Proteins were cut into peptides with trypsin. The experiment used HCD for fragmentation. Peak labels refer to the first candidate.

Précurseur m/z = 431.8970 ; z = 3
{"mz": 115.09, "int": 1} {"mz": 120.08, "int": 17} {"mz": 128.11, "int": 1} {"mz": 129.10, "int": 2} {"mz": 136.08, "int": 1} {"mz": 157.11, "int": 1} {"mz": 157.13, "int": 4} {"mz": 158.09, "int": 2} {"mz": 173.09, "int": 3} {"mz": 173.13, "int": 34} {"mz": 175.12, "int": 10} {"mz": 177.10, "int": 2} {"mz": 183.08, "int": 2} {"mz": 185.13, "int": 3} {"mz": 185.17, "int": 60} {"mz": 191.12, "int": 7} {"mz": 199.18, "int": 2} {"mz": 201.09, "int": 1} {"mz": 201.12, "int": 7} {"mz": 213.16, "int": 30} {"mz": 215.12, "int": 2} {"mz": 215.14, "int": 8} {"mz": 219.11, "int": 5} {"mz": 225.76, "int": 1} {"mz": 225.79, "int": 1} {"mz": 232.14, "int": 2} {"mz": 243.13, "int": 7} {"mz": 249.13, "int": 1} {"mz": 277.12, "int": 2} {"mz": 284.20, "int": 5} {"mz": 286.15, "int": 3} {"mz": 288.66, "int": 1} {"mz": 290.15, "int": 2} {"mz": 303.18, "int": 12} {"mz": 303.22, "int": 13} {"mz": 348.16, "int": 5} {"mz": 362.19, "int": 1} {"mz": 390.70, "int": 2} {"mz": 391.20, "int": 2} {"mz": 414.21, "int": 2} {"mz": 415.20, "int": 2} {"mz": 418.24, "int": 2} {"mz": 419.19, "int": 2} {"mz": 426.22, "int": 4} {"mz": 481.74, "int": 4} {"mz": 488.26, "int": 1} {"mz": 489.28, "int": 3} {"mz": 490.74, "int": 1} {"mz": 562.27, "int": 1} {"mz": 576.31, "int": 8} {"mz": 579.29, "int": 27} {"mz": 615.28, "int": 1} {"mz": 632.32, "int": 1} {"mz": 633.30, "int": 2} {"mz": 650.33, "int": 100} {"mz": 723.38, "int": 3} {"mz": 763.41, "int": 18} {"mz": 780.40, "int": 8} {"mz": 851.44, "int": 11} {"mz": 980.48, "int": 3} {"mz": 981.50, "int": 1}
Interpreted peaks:
- 175.12: y1
- 303.22: y2
- 418.24: y3
- 489.28: y4
- 576.31: y5
- 288.66: y5++
- 723.38: y6
- 362.19: y6++
- 780.40: y7
- 390.70: y7++
- 851.44: y8
- 426.22: y8++
- 980.48: y9
- 490.74: y9++
- 201.12: b2
- 157.11: y1-H2O
- 158.09: y1-NH3
- 481.74: y9-H2O++
- 173.13: a2
- 120.08: Imm-F
Proposed peptide: SLIEAGFSADKR (confidence 99%)
Modified residues: none
Elemental formula: C56H92N16O19
Monoisotopic mass: 1292.6725 Da
Mass error: -2.5 ppm
Explained intensity: 28%
Bonds covered: 10 of 11
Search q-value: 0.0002